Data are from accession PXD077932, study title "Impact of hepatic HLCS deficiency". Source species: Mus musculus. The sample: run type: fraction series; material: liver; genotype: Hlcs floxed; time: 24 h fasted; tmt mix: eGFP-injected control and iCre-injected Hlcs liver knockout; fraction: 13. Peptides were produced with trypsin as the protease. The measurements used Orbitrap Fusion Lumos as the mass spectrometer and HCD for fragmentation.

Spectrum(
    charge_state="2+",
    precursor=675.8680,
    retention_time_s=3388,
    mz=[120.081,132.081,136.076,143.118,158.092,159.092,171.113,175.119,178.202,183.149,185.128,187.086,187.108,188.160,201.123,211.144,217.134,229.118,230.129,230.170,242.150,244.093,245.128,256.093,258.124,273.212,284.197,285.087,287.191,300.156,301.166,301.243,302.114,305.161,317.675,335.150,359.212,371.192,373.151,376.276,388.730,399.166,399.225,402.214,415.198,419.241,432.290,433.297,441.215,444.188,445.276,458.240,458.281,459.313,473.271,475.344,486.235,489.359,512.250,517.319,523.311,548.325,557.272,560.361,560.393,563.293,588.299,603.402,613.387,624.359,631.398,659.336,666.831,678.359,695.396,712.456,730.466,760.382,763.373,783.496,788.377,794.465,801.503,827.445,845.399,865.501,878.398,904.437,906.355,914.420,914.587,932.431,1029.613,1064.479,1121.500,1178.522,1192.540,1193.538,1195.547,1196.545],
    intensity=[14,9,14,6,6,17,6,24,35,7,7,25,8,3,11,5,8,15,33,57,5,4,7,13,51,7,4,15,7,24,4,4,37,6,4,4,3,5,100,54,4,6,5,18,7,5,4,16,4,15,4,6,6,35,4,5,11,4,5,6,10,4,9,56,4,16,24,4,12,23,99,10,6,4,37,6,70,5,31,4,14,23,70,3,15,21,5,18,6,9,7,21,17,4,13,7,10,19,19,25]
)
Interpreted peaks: y1 376.276, y2 523.311, y3 624.359, y4 695.396, y5 794.465, y6 865.501, b2 258.124, b3 373.151, b4 486.235, b5 557.272, y2-CH4SO 459.313, y3-CH4SO 560.361, y4-CH4SO 631.398, y5-CH4SO 730.466, y5-H2O²⁺ 388.730, y6-CH4SO 801.503, y7-CH4SO 914.587, y8-CH4SO 1029.613, a2 230.129, a4 458.240, int(AVA) 242.150, int(IAV) 284.197, int(DIA) 300.156, int(DIAV) 399.225, int(WDI) 415.198, W immonium 159.092, intact tag 230.170
Possible peptides: {"AWDIAVATM[+15.9949]K[+229.1629]": "confident, 99%"}
Mods: oxidation on M9 and a TMT 6/10/11-plex tag on K10
Chemical formula: C58[13C]4H100N13[15N]O17S
Calculated mass: 1349.7216 Da
Error: -0.1 ppm
Protein match: Peptidyl-prolyl cis-trans isomerase FKBP4 (Fkbp4, P30416)
Residues: 89-98
Protein's organism: Mus musculus
Neutral mass: 1349.721 Da
Order taken from the database: A1-W2